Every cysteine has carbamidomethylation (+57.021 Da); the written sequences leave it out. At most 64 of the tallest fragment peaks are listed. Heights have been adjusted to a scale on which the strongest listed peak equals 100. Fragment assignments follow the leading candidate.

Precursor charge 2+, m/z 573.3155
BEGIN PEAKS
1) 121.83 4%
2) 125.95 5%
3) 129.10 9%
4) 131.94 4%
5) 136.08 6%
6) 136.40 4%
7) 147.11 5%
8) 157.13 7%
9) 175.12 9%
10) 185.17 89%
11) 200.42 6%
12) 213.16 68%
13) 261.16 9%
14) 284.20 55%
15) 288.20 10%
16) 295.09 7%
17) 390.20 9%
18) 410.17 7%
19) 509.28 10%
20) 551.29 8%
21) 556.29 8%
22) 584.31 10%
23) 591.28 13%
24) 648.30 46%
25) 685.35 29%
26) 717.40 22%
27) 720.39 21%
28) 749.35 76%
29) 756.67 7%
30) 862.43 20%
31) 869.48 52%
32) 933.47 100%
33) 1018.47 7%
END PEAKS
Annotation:
m/z 129.10: y_1-H2O
m/z 147.11: y_1
m/z 185.17: a_2
m/z 213.16: b_2
m/z 284.20: b_3
m/z 584.31: y_6-CH4SO
m/z 591.28: y_5
m/z 648.30: y_6
m/z 685.35: y_7-CH4SO
m/z 749.35: y_7
m/z 862.43: y_8
m/z 869.48: y_9-CH4SO
m/z 933.47: y_9
Potential peptides:
  IVALTGPEAM[Oxidation]K 0.99
Elemental formula: C50H88N12O16S
Calculated monoisotopic mass: 1144.6162 Da
Precursor mass error: +0.2 ppm
Backbone bonds with an ion: 6 of 10
Measured neutral mass: 1144.616 Da
Residues whose order the peaks leave open: I1-V2, P7-M10

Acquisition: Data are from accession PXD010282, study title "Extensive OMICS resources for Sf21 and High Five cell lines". Species in the dataset: Spodoptera frugiperda and Trichoplusia ni. Experimental condition: strain: High Five; material: cells; extract: tryptic peptides, high pH reversed-phase prefractionated; method: MaxQuant Andromeda peak list, HCD FTMS. The protease here was trypsin. Processing: isotope clusters collapsed and converted to charge 1; other peaks left as measured.